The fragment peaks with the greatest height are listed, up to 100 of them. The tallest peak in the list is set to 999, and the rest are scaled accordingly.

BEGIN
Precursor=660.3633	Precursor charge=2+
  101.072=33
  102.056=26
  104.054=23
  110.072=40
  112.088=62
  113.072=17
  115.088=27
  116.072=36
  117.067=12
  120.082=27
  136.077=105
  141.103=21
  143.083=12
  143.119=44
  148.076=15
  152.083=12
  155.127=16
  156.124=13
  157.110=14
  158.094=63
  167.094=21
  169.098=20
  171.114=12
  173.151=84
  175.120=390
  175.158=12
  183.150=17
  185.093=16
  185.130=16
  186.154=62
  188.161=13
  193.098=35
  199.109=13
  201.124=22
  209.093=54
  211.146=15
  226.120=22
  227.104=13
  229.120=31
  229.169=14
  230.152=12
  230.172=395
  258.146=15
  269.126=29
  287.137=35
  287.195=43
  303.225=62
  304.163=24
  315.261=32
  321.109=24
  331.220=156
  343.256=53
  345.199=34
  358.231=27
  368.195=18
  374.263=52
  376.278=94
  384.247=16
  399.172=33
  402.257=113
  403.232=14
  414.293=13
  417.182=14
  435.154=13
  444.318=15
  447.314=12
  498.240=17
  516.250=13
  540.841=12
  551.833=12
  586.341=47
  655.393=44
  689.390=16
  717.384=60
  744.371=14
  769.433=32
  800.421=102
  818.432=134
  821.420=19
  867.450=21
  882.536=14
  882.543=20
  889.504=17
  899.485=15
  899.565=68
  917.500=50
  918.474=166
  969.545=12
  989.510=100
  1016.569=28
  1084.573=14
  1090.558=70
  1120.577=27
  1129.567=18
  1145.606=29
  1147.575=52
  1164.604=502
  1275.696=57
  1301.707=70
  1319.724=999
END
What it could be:
1. [TMT6plex]-TAPSMTVVER	secure, 99%
Monoisotopic mass: 1318.7118 Da | Mass error: +0.2 ppm | Share of listed intensity explained: 57% | Backbone bonds with an ion: 9 of 9 | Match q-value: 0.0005
Fragment assignments:
imm. E 102.056
imm. M 104.054
imm. R-NH3 112.088
y1-H2O 157.110
y1-NH3 158.094
y1 175.120
cleaved tag 230.172
y2-NH3 287.137
a1 303.225
y2 304.163
b1 331.220
a2 374.263
b2-H2O 384.247
b2 402.257
y3 403.232
int PSMT 417.182
int PSMTV 516.250
b4 586.341
a5 689.390
b5 717.384
b6-H2O 800.421
b6 818.432
y7 821.420
a7 889.504
b7-H2O 899.485
b7 917.500
y8 918.474
y9 989.510
b8 1016.569
b9 1145.606
prec 1319.724

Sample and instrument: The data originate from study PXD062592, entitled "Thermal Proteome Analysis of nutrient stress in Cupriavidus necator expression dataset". Taxon: Cupriavidus necator H16. The sample: strain: H16; material: cells. The protease here was trypsin. Instrument = Q Exactive. Processing: isotope clusters collapsed and converted to charge 1; other peaks left as measured.